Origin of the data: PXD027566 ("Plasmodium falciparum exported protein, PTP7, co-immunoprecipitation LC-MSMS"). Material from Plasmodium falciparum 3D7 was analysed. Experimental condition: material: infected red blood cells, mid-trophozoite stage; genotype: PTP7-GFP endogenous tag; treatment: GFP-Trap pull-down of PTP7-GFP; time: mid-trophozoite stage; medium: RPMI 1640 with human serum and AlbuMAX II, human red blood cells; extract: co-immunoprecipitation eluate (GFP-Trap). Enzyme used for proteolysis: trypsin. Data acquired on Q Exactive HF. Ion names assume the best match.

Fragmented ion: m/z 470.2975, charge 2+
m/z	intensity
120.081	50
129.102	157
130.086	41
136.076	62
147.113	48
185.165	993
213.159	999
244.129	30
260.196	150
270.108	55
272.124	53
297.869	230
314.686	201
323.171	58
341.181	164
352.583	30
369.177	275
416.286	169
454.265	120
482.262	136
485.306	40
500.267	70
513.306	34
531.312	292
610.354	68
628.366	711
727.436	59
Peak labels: 129.102 = y1-H2O, 130.086 = y1-NH3, 147.113 = y1, 185.165 = a2, 213.159 = b2, 260.196 = y2, 270.108 = internal PN[Deamidated]G, 272.124 = internal N[Deamidated]GV, 314.686 = y6++, 369.177 = internal VPN[Deamidated]G, 416.286 = y4, 482.262 = internal PN[Deamidated]GVI, 531.312 = y5, 628.366 = y6, 727.436 = y7
First choice: VLVPN[Deamidated]GVIK - near certain, 99%
Formula: C44H78N10O12; Mass error: +0.4 ppm; Intensity explained: 82%; Bonds covered: 6 of 8; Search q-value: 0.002; Protein: Hypoxanthine phosphoribosyltransferase (PF3D7_1012400, Q8IJS1); Order not fixed by the main ion series: V1-L2, G6-V7